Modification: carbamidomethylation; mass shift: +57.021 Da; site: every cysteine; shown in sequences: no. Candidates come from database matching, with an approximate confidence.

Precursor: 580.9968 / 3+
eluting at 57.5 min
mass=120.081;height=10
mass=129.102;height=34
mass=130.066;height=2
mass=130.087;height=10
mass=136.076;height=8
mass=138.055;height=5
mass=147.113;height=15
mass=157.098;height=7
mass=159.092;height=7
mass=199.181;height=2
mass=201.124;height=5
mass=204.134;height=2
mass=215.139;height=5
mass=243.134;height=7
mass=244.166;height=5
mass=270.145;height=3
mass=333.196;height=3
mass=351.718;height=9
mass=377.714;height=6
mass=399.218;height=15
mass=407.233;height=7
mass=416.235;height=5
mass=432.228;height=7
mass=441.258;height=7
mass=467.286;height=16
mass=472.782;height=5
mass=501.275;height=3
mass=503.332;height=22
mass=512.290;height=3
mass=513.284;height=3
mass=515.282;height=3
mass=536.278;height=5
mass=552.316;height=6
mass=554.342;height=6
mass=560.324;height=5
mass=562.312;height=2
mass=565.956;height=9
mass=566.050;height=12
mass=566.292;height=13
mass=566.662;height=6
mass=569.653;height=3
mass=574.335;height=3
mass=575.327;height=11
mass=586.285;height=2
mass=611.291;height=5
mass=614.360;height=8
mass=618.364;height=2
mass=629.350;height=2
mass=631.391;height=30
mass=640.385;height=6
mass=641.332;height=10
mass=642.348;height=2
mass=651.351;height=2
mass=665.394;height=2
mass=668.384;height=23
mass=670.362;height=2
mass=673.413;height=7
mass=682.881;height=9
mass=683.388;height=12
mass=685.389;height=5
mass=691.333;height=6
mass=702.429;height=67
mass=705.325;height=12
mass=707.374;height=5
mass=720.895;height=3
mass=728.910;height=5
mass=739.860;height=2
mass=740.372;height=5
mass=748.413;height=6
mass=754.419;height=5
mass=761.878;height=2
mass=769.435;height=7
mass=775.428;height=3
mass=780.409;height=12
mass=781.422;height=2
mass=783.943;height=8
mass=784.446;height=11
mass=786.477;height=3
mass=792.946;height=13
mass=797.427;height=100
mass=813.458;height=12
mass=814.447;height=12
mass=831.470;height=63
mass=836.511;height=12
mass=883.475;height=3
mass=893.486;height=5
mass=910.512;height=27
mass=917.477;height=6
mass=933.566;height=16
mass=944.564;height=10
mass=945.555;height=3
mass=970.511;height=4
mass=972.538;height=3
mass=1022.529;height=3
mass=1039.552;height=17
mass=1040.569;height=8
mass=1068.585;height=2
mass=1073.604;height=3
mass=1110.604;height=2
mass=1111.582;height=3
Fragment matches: 129.102 = a_1; 130.087 = y_1-NH3; 147.113 = y_1; 157.098 = b_1; 215.139 = internal EL-CO; 243.134 = internal EL; 351.718 = y_6++; 399.218 = b_6++; 407.233 = y_7-H2O++; 416.235 = y_7++; 441.258 = b_3; 472.782 = y_8++; 503.332 = y_4; 554.342 = b_4; 575.327 = p-NH3+++; 614.360 = y_5-NH3; 631.391 = y_5; 642.348 = y_11-NH3++; 651.351 = b_5-NH3; 668.384 = b_5; 670.362 = b_11++; 702.429 = y_6; 728.910 = y_12++; 748.413 = b_12++; 769.435 = a_6; 780.409 = b_6-NH3; 783.943 = y_13-H2O++; 784.446 = y_13-NH3++; 792.946 = y_13++; 797.427 = b_6; 813.458 = y_7-H2O; 814.447 = y_7-NH3; 831.470 = y_7; 893.486 = b_7-NH3; 910.512 = b_7; 944.564 = y_8; 1022.529 = b_8-NH3; 1039.552 = b_8; 1073.604 = y_9; 1110.604 = b_9
ID: [Carbamyl]-IQRLNELEAQTRVK
Match confidence: 99%
Chemical formula: C73H129N25O24 | Backbone bonds with an ion: 13 of 13 | Order taken from the database: none

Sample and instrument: Sample from Homo sapiens. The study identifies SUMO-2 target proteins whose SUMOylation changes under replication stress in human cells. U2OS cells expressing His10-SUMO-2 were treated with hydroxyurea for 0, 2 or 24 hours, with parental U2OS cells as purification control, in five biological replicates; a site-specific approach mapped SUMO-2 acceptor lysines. Recorded for this sample: strain: U2OS; treatment: untreated; time: 0 h; extract: His10-SUMO-2 conjugate purification (denaturing). enzyme=trypsin. The experiment used HCD for fragmentation.